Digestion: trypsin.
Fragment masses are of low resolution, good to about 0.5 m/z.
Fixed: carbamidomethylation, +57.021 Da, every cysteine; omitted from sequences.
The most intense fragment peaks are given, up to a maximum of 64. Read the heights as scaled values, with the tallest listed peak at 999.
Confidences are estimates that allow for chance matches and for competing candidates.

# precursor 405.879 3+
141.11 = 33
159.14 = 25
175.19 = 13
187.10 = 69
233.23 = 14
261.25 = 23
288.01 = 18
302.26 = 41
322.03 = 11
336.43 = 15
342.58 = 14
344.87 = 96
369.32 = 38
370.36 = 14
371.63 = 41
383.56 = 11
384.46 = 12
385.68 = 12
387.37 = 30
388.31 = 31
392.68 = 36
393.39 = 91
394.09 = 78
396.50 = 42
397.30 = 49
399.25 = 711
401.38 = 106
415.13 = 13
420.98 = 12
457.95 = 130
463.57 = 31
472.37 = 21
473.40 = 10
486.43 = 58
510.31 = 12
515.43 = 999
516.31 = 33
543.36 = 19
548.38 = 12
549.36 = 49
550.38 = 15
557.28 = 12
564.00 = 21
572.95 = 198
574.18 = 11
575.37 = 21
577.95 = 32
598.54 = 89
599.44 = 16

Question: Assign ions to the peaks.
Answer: 515.43 y8^2, 572.95 y9^2, 457.95 y7^2, 401.38 y6^2, 344.87 y5^2, 187.10 b2, 397.30 b4-H2O, 302.26 b3, 388.31 y3

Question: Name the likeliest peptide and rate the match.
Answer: ADDLLNWGRR [99%]

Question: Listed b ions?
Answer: b2 and b3.